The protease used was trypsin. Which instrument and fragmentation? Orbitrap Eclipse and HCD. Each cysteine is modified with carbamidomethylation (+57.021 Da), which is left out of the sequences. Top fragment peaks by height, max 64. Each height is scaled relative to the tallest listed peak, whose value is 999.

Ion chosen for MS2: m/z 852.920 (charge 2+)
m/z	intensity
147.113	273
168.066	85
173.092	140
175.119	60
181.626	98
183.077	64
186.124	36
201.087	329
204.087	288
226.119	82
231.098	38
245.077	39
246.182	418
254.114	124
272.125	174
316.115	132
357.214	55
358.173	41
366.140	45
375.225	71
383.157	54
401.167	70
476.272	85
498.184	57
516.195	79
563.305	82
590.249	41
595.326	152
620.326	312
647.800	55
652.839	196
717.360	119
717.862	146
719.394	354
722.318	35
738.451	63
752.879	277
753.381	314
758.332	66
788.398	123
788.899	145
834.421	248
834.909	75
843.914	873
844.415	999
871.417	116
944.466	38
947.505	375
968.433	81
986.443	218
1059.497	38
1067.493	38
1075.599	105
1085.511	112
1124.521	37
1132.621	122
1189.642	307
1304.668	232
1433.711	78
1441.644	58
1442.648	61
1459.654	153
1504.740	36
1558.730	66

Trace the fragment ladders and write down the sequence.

Taking the precursor at m/z 852.920 with its charge of 2+, we get a neutral mass of 1703.825 Da.

Series: y; read from: C-terminus; start: water plus a proton (19.018):
y1 147.113: +128.095 = K
y2 246.182: +99.069 = V
y3 375.225: +129.043 = E
y4 476.272: +101.047 = T
y5 563.305: +87.033 = S
y6 620.326: +57.021 = G
y7 719.394: +99.068 = V
y8 834.421: +115.027 = D
y9 947.505: +113.084 = L/I
y10 1075.599: +128.094 = K
y11 1132.621: +57.022 = G
y12 1189.642: +57.021 = G
y13 1304.668: +115.026 = D
y14 1433.711: +129.043 = E
y15 1504.740: +71.029 = A
Final y -> MH+: 200.09 = a gap that may be A + E (this step gives no order)

b series, N-terminal residue first, counted from a proton (1.007):
b2 201.087: +200.080 = a gap that may be A + E (this step gives no order)
b3 272.125: +71.038 = A
b4 401.167: +129.042 = E
b5 516.195: +115.028 = D
b? 758.332: +242.137 = a gap that may be E + L/I, or K + N (this step gives no order)
b? 871.417: +113.085 = L/I
b? 986.443: +115.026 = D
b? 1085.511: +99.068 = V
b? 1459.654: +374.143 = a gap that this step does not resolve
b? 1558.730: +99.076 = V
Difference between MH+ less water and the last b ion: 128.09 = K

Sequence with mass gaps: <200.080>AEDGGKLDVGSTEVK. L stands for leucine or isoleucine, which have the same mass.

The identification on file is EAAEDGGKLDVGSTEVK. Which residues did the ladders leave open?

200.080 = EA (calculated 200.080)
Calculated mass 1703.821 Da; observed 1703.825 Da.

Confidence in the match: 99%
Assignments: 147.113: y1; 246.182: y2; 375.225: y3; 476.272: y4; 563.305: y5; 620.326: y6; 719.394: y7; 834.421: y8; 947.505: y9; 1075.599: y10; 1132.621: y11; 1189.642: y12; 595.326: y12++; 1304.668: y13; 652.839: y13++; 1433.711: y14; 717.360: y14++; 1504.740: y15; 752.879: y15++; 788.398: y16++; 201.087: b2; 272.125: b3; 401.167: b4; 516.195: b5; 758.332: b8; 871.417: b9; 986.443: b10; 1085.511: b11; 1459.654: b15; 1558.730: b16; 357.214: y3-H2O; 183.077: b2-H2O; 254.114: b3-H2O; 383.157: b4-H2O; 498.184: b5-H2O; 968.433: b10-H2O; 1067.493: b11-H2O; 1124.521: b12-H2O; 1441.644: b15-H2O; 173.092: a2; 843.914: precursor-H2O++; 186.124: internal GK; 231.098: internal TE; 245.077: internal ED; 316.115: internal AED; 358.173: internal DGGK; 717.862: y14++ iso1; 753.381: y15++ iso1; 788.899: y16++ iso1; 844.415: precursor-H2O++ iso1; 1442.648: b15-H2O iso1